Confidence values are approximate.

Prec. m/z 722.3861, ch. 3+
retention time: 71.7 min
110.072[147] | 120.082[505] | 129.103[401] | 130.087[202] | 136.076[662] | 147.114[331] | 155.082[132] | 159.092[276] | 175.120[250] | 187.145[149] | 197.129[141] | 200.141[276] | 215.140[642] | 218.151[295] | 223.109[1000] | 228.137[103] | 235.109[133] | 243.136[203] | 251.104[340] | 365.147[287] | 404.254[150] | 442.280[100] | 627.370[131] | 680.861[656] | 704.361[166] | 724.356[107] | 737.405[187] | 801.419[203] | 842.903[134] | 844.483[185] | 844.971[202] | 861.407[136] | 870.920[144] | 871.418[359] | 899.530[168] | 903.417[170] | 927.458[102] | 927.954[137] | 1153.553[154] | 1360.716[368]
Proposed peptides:
1) SYNITLLPGDGIGPEVISVAK + a sodium ion in place of a proton (+21.982 Da) (site open): 0.40
Peak assignments:
110.072[147] "?" | 120.082[505] "?" | 129.103[401] "y1-H2O" | 130.087[202] "y1-NH3" | 136.076[662] "Imm-Y" | 147.114[331] "y1" | 155.082[132] "int. PG" | 159.092[276] "?" | 175.120[250] "?" | 187.145[149] "int. IT-CO" | 197.129[141] "int. IT-H2O" | 200.141[276] "y2-H2O" | 215.140[642] "int. IT" | 218.151[295] "y2" | 223.109[1000] "a2" | 228.137[103] "int. NI" | 235.109[133] "?" | 243.136[203] "?" | 251.104[340] "b2" | 365.147[287] "b3" | 404.254[150] "y4" | 442.280[100] "?" | 627.370[131] "?" | 680.861[656] "y14 2+" | 704.361[166] "?" | 724.356[107] "?" | 737.405[187] "y15 2+" | 801.419[203] "?" | 842.903[134] "?" | 844.483[185] "?" | 844.971[202] "?" | 861.407[136] "?" | 870.920[144] "?" | 871.418[359] "?" | 899.530[168] "y9" | 903.417[170] "?" | 927.458[102] "?" | 927.954[137] "?" | 1153.553[154] "b11" | 1360.716[368] "y14"

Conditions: The proteins had been digested by trypsin. Fragmented using HCD.